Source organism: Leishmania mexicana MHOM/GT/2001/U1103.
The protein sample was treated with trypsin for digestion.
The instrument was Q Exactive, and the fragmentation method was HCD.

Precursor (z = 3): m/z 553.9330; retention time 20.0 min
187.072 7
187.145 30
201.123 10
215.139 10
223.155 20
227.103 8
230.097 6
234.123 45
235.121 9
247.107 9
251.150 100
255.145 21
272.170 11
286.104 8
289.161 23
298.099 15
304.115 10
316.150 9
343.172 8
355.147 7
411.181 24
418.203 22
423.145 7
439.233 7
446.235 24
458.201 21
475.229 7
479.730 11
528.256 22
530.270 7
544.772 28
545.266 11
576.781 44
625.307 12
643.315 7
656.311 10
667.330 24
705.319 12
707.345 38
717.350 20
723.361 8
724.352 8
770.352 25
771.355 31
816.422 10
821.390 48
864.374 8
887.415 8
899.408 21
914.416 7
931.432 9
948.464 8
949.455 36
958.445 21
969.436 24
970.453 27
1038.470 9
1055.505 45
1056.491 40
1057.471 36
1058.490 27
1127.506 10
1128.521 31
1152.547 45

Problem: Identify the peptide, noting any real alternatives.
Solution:
1) LHC[Carbamidomethyl]PPPHNNFSSPR (99%)

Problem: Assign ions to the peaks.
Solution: 223.16 [a2]; 251.15 [b2]; 255.15 [y2-NH3]; 272.17 [y2]; 411.18 [b3]; 446.24 [y4]; 479.73 [y8++]; 528.26 [y9++]; 576.78 [y10++]; 625.31 [y11++]; 705.32 [y12++]; 707.35 [y6]; 821.39 [y7]; 958.45 [y8]; 1038.47 [y9-NH3]; 1055.51 [y9]; 1152.55 [y10]
Probably co-isolated: RPEFHYTR [z=2] - 530.27 [b4]; 667.33 [b5]; 723.36 [y5]; 949.46 [y7]